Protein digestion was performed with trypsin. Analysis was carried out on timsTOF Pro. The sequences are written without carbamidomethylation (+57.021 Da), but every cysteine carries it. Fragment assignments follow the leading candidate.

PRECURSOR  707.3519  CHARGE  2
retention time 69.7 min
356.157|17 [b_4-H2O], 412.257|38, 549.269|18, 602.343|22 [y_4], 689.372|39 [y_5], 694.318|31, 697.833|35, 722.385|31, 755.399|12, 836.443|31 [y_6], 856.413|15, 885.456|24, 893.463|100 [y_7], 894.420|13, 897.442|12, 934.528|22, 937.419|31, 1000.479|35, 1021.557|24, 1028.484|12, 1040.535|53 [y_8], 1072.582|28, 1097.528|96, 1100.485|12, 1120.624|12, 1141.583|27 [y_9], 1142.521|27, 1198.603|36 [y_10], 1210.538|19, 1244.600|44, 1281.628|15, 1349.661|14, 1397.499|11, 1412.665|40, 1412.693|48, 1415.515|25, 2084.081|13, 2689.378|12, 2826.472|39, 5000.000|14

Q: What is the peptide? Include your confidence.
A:
- NTGTFGFSWQIR [firm]

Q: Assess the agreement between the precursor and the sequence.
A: Referenced to the computed m/z of 707.3491, the error is +3.9 ppm.